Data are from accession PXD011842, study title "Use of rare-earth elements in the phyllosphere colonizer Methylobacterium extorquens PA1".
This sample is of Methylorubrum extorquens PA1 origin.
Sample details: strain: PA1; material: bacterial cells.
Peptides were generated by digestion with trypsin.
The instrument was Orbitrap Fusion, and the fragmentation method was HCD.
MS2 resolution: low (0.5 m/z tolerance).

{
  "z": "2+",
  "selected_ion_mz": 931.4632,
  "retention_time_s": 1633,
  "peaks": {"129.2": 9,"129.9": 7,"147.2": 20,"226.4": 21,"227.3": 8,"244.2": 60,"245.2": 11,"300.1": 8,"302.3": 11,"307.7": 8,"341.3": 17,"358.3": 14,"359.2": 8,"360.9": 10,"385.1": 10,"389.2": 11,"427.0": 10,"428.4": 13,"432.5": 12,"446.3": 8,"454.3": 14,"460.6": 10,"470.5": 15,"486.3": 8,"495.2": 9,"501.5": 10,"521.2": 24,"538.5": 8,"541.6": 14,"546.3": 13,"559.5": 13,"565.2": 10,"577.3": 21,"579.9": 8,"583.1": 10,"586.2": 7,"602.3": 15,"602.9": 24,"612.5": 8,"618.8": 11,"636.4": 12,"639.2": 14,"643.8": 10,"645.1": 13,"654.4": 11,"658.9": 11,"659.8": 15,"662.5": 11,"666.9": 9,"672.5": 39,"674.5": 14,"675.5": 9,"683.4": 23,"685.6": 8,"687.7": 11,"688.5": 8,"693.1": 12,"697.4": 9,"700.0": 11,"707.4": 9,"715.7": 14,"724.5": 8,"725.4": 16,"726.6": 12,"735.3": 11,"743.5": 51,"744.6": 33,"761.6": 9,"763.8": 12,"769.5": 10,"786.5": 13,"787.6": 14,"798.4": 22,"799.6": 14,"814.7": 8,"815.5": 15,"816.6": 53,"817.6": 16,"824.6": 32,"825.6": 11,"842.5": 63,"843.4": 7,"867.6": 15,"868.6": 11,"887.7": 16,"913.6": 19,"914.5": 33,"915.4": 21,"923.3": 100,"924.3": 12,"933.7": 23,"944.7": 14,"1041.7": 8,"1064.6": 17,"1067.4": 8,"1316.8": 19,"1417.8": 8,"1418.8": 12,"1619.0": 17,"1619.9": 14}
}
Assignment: RGNVAANDQNYLTSNPK (0.99)
Elemental formula: C77H124N26O28; Calculated mass: 1860.9078 Da; Error: +2.2 ppm; Share of listed intensity explained: 14%; Cleavages seen: 6 of 16; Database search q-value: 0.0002
Peaks accounted for:
a1 or y1-H2O 129.2
y1 147.2
y2 244.2
y3-NH3 341.3
y3 358.3
y5 546.3
b7 683.4
b8 798.4
b8 13C 799.6
y9 1064.6
b12 1316.8